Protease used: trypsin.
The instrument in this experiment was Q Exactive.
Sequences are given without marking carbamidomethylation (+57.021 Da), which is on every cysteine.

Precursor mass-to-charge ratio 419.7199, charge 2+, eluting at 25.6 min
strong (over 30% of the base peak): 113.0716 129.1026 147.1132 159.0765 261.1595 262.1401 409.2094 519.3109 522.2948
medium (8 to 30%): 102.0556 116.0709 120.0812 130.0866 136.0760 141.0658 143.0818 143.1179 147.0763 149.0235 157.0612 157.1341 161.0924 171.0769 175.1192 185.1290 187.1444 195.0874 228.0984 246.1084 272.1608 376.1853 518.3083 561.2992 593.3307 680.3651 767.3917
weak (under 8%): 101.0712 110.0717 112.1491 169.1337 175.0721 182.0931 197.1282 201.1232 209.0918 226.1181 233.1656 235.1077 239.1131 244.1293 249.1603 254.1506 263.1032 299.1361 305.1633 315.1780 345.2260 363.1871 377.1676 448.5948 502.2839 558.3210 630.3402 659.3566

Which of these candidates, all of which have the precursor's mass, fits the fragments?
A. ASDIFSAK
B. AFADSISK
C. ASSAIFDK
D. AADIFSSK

C - ASSAIFDK.

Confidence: firm, 99%
Labelled peaks: 120.0812 (Imm-F), 129.1026 (y1-H2O), 130.0866 (y1-NH3), 141.0658 (b2-H2O), 147.0763 (internal-SS-CO), 147.1132 (y1), 157.0612 (internal-SS-H2O), 157.1341 (internal-AI-CO), 159.0765 (b2), 175.0721 (internal-SS), 185.1290 (internal-AI), 228.0984 (b3-H2O), 233.1656 (internal-IF-CO), 235.1077 (internal-FD-CO), 244.1293 (y2-H2O), 246.1084 (b3), 254.1506 (internal-SAI-H2O), 261.1595 (internal-IF), 262.1401 (y2), 263.1032 (internal-FD), 272.1608 (internal-SAI), 299.1361 (b4-H2O), 376.1853 (internal-IFD), 409.2094 (y3), 522.2948 (y4), 593.3307 (y5), 680.3651 (y6), 767.3917 (y7)